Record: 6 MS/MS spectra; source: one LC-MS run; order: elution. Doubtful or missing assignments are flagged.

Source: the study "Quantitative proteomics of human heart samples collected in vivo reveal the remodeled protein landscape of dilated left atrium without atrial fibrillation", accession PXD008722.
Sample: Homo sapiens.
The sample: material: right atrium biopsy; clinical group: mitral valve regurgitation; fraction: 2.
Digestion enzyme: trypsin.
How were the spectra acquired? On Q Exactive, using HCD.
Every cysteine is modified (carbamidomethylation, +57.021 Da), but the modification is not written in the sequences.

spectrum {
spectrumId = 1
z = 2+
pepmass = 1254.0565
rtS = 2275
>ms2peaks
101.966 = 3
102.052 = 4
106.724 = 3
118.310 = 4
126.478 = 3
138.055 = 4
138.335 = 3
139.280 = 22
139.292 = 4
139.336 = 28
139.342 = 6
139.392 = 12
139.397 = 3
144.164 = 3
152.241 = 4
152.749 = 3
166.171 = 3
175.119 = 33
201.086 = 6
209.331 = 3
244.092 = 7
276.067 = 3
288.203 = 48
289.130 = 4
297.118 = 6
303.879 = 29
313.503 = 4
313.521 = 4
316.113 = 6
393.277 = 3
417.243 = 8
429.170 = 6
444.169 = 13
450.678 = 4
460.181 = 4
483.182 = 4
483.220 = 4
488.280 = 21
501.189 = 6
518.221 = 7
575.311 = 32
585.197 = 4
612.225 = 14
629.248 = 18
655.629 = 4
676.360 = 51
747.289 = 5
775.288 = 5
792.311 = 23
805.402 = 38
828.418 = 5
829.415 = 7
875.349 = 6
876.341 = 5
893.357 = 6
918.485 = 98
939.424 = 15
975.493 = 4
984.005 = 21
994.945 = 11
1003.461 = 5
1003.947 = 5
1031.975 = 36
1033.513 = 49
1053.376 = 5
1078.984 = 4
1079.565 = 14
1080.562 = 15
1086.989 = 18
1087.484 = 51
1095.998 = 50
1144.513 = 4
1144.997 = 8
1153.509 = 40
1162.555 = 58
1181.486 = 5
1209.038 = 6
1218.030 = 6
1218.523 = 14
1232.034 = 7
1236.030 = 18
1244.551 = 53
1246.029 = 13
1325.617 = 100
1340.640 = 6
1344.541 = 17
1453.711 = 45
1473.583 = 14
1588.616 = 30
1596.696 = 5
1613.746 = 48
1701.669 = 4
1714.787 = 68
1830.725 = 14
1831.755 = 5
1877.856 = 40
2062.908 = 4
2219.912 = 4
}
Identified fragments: 175.119 = y1; 201.086 = b2; 244.092 = int DQ; 288.203 = y2; 289.130 = int CK; 316.113 = b3; 417.243 = y3; 429.170 = int DQGQ; 444.169 = b4; 483.182 = b5-H2O; 488.280 = y4; 501.189 = b5; 575.311 = y5; 612.225 = b6-NH3; 629.248 = b6; 676.360 = y6; 775.288 = b7-NH3; 792.311 = b7; 805.402 = y7; 875.349 = b8-H2O; 876.341 = b8-NH3; 893.357 = b8; 918.485 = y8; 939.424 = y15++; 994.945 = y16-NH3++; 1003.461 = y16++; 1031.975 = y17++; 1033.513 = y9; 1053.376 = b9; 1086.989 = y18-H2O++; 1087.484 = y18-NH3++; 1095.998 = y18++; 1144.513 = y19-H2O++; 1144.997 = y19-NH3++; 1153.509 = y19++; 1162.555 = y10; 1181.486 = b10; 1209.038 = y20-H2O++; 1218.030 = y20++; 1218.523 = y20++ isotope; 1244.551 = precursor-H2O++; 1325.617 = y11; 1344.541 = b11; 1453.711 = y12; 1473.583 = b12; 1588.616 = b13; 1596.696 = y13-NH3; 1613.746 = y13; 1714.787 = y14; 1830.725 = b15; 1877.856 = y15; 2062.908 = y17
Hits:
#1 AEDQGQYTCKYEDLETSAELR picked at isotope +1, 0.99
Share of listed intensity explained: 79%
Neutral mass: 2506.098 Da (M+1 peak)
Residues the ladder does not order: none

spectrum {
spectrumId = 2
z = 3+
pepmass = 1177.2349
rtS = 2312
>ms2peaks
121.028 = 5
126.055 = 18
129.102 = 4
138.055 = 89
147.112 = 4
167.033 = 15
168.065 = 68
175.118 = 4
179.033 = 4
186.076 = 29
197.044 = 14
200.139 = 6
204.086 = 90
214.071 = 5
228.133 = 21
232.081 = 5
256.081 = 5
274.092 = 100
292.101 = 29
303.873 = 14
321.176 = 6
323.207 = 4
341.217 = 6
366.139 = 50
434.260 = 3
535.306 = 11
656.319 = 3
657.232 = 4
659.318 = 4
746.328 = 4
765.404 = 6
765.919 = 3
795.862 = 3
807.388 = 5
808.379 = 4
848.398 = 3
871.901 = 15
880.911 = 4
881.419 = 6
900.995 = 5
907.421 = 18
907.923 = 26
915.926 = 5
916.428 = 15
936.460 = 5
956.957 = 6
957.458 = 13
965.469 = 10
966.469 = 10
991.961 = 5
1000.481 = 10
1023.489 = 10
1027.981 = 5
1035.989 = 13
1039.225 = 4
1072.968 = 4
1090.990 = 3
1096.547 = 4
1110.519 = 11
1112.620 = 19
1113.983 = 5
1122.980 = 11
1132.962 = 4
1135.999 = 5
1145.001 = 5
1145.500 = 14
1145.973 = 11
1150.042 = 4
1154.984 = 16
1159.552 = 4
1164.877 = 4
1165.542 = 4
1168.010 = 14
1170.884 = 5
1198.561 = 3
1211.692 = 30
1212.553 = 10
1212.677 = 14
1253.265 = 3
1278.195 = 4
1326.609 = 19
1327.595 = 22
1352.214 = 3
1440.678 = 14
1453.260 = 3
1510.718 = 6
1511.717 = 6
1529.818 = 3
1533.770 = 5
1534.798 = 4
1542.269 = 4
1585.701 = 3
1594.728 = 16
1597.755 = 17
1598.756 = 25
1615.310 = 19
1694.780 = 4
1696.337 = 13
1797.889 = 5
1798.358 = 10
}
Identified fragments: 129.102 = y1-H2O; 147.112 = y1; 200.139 = a2; 228.133 = b2; 321.176 = y3; 323.207 = b3-H2O; 341.217 = b3; 434.260 = y4; 535.306 = y5; 656.319 = b12-NH3++; 765.404 = y7; 807.388 = b15-NH3++; 871.901 = b16-NH3++; 907.421 = b17-NH3++; 907.923 = b17-NH3++ isotope; 915.926 = b17++; 916.428 = b17++ isotope; 936.460 = y9; 956.957 = b18-NH3++; 957.458 = b18-NH3++ isotope; 965.469 = b18++; 1000.481 = b19-NH3++; 1023.489 = y10; 1035.989 = b20-NH3++; 1110.519 = y11; 1150.042 = b22-NH3++; 1326.609 = y13; 1510.718 = y15; 1511.717 = y15 isotope; 1594.728 = b31-H2O++; 1597.755 = y16; 1598.756 = y16 isotope
Hits:
#1 QVLPHSAEESHLSSQEAVSALDTSSGNTETLSSK picked at isotope +3, 0.90
Share of listed intensity explained: 26%
Neutral mass: 3528.683 Da (M+3 peak)
Residues the ladder does not order: Q1-V2, P4-A17, A20-L21, D22-T23, G26-N27, T28-E29

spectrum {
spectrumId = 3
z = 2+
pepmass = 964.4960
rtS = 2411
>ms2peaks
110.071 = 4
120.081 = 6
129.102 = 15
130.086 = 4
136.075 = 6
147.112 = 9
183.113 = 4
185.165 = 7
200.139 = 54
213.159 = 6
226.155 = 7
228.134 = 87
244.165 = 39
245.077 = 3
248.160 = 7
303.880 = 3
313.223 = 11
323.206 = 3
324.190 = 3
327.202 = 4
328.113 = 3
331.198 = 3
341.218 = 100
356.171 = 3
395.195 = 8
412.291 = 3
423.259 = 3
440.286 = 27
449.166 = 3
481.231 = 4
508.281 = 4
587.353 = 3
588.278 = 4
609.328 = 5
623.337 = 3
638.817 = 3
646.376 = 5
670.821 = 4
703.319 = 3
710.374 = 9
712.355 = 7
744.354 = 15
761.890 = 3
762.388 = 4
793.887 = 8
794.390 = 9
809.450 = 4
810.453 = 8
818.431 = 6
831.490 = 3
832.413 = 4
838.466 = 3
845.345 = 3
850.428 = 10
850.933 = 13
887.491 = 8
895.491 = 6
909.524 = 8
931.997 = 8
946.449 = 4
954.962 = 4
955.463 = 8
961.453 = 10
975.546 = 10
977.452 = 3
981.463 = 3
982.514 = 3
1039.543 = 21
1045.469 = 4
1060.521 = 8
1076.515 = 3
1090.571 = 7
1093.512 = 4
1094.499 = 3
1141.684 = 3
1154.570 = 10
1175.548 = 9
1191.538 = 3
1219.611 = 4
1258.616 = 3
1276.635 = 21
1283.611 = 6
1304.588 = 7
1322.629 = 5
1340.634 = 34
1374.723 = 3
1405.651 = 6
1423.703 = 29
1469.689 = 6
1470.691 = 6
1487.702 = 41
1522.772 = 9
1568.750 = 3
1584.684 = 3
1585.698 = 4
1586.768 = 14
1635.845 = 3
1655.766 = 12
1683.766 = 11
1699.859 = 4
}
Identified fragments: 120.081 = Imm-F; 129.102 = y1-H2O; 130.086 = y1-NH3; 147.112 = y1; 185.165 = int LV-CO; 200.139 = a2; 213.159 = int LV; 228.134 = b2; 245.077 = int ED; 248.160 = y2; 313.223 = a3; 323.206 = b3-H2O; 324.190 = b3-NH3; 331.198 = y3-CH4SO; 341.218 = b3; 395.195 = y3; 412.291 = a4; 423.259 = b4-NH3; 440.286 = b4; 449.166 = int FGED; 508.281 = y4; 587.353 = b5; 609.328 = y5; 638.817 = y13-CH4SO++; 646.376 = y6-CH4SO; 670.821 = y13++; 710.374 = y6; 712.355 = y14-CH4SO++; 744.354 = y14++; 761.890 = y15-CH4SO++; 762.388 = y15-CH4SO++ isotope; 793.887 = y15++; 794.390 = y15++ isotope; 818.431 = y16-CH4SO++; 831.490 = y8-CH4SO; 838.466 = y7; 850.428 = y16++; 850.933 = y16++ isotope; 895.491 = y8; 931.997 = precursor-CH4SO++; 975.546 = y10-CH4SO; 982.514 = y9; 1039.543 = y10; 1090.571 = y11-CH4SO; 1154.570 = y11; 1219.611 = y12-CH4SO; 1276.635 = y13-CH4SO; 1283.611 = y12; 1322.629 = y13-H2O; 1340.634 = y13; 1423.703 = y14-CH4SO; 1469.689 = y14-H2O; 1470.691 = y14-H2O isotope; 1487.702 = y14; 1522.772 = y15-CH4SO; 1568.750 = y15-H2O; 1586.768 = y15; 1635.845 = y16-CH4SO; 1699.859 = y16
Hits:
#1 NILVFGEDGSGKTTLM(+15.99)TK picked at isotope +1, 0.99
Share of listed intensity explained: 75%
Neutral mass: 1926.977 Da (M+1 peak)
Residues the ladder does not order: N1-I2

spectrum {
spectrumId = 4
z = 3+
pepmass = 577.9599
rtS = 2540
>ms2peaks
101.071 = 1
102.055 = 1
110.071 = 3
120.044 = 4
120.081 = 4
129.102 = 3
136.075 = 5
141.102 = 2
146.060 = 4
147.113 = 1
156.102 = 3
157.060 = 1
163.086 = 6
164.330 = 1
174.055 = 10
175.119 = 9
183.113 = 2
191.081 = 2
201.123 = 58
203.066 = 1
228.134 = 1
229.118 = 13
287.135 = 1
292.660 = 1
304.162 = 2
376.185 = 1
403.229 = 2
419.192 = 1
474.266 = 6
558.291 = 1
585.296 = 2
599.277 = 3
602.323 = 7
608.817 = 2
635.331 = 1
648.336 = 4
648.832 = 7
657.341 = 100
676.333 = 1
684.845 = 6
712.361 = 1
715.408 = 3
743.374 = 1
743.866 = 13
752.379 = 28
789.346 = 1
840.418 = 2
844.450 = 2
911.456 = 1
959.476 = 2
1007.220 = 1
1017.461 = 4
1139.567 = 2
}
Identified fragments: 101.071 = Imm-Q; 102.055 = Imm-E; 175.119 = y1; 201.123 = a2; 229.118 = b2; 287.135 = y2-NH3; 292.660 = y5-H2O++; 304.162 = y2; 403.229 = y3; 419.192 = b3; 474.266 = y4; 558.291 = y9++; 585.296 = y5-NH3; 599.277 = b5-H2O; 602.323 = y5; 608.817 = y10++; 648.336 = y11-H2O++; 648.832 = y11-NH3++; 657.341 = y11++; 712.361 = int PTRDEI; 715.408 = y6; 743.374 = y12-H2O++; 743.866 = y12-NH3++; 752.379 = y12++; 844.450 = y7; 959.476 = y8; 1017.461 = b8
Hits:
#1 DIW(+3.99)PTRDEIQAVER, 0.90
Share of listed intensity explained: 80%
Neutral mass: 1730.858 Da
Residues the ladder does not order: D1-I2

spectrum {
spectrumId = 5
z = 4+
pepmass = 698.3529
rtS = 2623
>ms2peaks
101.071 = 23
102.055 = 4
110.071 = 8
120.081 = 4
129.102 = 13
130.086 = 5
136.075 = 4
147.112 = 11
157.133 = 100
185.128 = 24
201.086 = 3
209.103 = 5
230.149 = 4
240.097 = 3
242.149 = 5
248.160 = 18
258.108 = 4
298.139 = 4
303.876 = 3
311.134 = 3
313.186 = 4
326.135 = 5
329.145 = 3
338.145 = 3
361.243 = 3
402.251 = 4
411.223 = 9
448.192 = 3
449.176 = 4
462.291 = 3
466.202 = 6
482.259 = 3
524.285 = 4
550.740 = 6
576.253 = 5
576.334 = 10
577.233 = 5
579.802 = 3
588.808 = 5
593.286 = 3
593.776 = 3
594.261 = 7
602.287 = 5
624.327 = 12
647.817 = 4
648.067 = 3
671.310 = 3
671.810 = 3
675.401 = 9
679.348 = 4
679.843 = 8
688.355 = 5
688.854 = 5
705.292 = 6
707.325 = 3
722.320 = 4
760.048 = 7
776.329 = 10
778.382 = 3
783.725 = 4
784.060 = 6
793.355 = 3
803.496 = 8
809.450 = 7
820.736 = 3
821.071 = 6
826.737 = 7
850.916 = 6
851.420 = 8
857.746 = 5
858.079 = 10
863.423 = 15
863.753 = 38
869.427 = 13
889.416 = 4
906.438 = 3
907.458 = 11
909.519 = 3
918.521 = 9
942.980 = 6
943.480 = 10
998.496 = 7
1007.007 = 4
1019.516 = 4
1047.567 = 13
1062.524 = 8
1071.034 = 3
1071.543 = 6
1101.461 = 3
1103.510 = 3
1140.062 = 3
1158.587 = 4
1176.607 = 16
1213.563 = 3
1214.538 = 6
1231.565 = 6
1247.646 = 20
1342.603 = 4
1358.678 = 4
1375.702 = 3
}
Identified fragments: 101.071 = Imm-Q; 102.055 = Imm-E; 110.071 = Imm-H; 129.102 = y1-H2O; 130.086 = y1-NH3; 147.112 = y1; 157.133 = a2; 185.128 = b2; 201.086 = int EA; 209.103 = int AH; 230.149 = y2-H2O; 240.097 = int QE-H2O; 242.149 = int LQ; 248.160 = y2; 258.108 = int QE; 311.134 = int QEA-H2O; 313.186 = b3; 326.135 = int LDD(-18.01); 329.145 = int QEA; 338.145 = int EAH; 361.243 = y3; 402.251 = y7++; 462.291 = y4; 466.202 = int QEAH; 524.285 = y9++; 576.334 = y5; 579.802 = y10-H2O++; 588.808 = y10++; 624.327 = y11++; 675.401 = y6; 679.348 = y12-H2O++; 679.843 = y12-NH3++; 688.355 = y12++; 688.854 = y12++ isotope; 760.048 = y20+++; 778.382 = b7; 783.725 = y21+++; 784.060 = y21+++ isotope; 803.496 = y7; 826.737 = y22+++; 850.916 = y15++; 851.420 = y15++ isotope; 869.427 = y23+++; 889.416 = b8-NH3; 906.438 = b8; 907.458 = y16++; 918.521 = y8; 942.980 = y17++; 943.480 = y17++ isotope; 998.496 = y18-NH3++; 1007.007 = y18++; 1047.567 = y9; 1062.524 = y19-NH3++; 1071.034 = y19++; 1071.543 = y19++ isotope; 1158.587 = y10-H2O; 1176.607 = y10; 1247.646 = y11; 1358.678 = y12-NH3; 1375.702 = y12
Hits:
#1 ALQEAHQQALDD(-18.01)LQAEEDKVNTLTK, 0.45
#2 ALQEAHQQALD(-18.01)DLQAEEDKVNTLTK, 0.45
Positional isomers that this scan does not fully resolve.
Neutral mass: 2789.382 Da

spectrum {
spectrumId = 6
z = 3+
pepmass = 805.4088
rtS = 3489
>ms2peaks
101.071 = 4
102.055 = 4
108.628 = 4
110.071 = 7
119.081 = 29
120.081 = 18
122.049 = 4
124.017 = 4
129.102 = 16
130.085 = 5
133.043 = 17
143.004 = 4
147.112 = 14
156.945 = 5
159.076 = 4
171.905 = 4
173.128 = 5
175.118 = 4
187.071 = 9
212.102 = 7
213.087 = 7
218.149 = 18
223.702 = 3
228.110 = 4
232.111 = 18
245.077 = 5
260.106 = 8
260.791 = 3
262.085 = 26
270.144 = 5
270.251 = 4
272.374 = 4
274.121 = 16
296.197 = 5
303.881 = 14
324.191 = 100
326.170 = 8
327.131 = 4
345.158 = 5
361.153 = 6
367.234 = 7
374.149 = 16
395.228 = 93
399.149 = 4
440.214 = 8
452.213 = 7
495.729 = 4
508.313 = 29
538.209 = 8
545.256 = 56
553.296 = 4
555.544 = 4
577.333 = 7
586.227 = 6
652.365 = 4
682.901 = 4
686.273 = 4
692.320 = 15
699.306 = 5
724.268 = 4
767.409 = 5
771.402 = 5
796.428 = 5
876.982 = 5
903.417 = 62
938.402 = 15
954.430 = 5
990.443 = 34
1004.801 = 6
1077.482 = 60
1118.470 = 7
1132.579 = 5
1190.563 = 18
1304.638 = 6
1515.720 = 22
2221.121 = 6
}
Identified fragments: 101.071 = a1; 120.081 = Imm-F; 129.102 = y1-H2O; 130.085 = y1-NH3; 133.043 = Imm-C(cam); 147.112 = y1; 159.076 = int DA-CO; 187.071 = int DA; 212.102 = int NP; 213.087 = int PD; 218.149 = y2; 232.111 = int CV-CO; 260.106 = int CV; 274.121 = int LC; 324.191 = b3-NH3; 326.170 = int PDL; 327.131 = int NPD; 345.158 = int ALC; 374.149 = int CVN; 395.228 = b4-NH3; 399.149 = int PDDA; 440.214 = int NPDL; 452.213 = y8++; 495.729 = y9++; 508.313 = b5-NH3; 545.256 = y5; 686.273 = int PNFPDD; 692.320 = y6; 767.409 = b7-NH3; 903.417 = y8; 990.443 = y9; 1077.482 = y10; 1190.563 = y11; 1515.720 = y14
Hits:
#1 QVLALCVNPDLLSSPNFPDDAK picked at isotope +1, 0.80
#2 Q(+0.98)VLALCVNPDLLSSPNFPDDAK, 0.05
The extra dalton could be deamidation or an isotope peak.
Neutral mass: 2413.205 Da (M+1 peak)